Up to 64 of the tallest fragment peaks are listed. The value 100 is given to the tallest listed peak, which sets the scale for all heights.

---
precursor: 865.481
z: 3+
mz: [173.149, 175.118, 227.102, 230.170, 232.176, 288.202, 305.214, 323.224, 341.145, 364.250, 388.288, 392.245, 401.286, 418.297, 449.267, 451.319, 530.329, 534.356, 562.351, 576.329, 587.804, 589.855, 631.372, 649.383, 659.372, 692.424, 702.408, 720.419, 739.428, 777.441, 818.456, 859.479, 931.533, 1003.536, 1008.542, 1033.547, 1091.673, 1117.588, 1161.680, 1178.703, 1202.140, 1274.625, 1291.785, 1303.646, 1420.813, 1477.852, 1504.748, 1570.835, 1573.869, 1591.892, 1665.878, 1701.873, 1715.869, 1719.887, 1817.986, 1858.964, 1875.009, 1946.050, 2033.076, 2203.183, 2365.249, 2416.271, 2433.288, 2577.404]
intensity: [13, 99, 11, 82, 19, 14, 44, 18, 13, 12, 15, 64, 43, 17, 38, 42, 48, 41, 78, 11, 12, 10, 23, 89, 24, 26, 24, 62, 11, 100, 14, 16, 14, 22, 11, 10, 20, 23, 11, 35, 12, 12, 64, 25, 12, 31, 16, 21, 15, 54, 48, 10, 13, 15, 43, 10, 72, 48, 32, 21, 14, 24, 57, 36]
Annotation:
  175.118 y1 +R
  288.202 y2 +I
  401.286 y3 +L
  530.329 y4 +E
  659.372 y5 +E
  1091.673 y6 +K[TMTpro]
  1178.703 y7 +S
  589.855 y7 2+
  1291.785 y8 +L
  1477.852 y10 +GE
  739.428 y10 2+
  1591.892 y11 +N
  1817.986 y13 +PE
  1875.009 y14 +G
  1946.050 y15 +A
  2033.076 y16 +S
  2203.183 y18 +GL
  392.245 b1 +[TMTpro]-S
  449.267 b2 +G
  562.351 b3 +L
  649.383 b4 +S
  720.419 b5 +A
  777.441 b6 +G
  1003.536 b8 +PE
  1117.588 b9 +N
  1303.646 b11 +GE
  1161.680 y7-NH3
  631.372 b4-H2O
  702.408 b5-H2O
  1202.140 b18-NH3 2+
  364.250 a1
  534.356 a3
  692.424 a5
  859.479 parent-H2O 3+
  227.102 int(PE)
  341.145 int(PEN)
  305.214 cleaved tag
ID: [TMTpro]-SGLSAGPENGELSK[TMTpro]EELIR
Assignment confidence: 99%
PTMs: a TMTpro tag on the N-terminus and a TMTpro tag on K14; Backbone bonds with an ion: 16 of 18; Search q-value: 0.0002; Species: Mus musculus; Measured neutral mass: 2593.421 Da

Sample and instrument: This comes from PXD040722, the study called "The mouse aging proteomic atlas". Sample species: Mus musculus. Sample details: strain: C57BL/6J; genotype: wild type; mixed in run: ages 6, 15, 24 and 30 months. Protease: trypsin. Acquired on Orbitrap Fusion Lumos.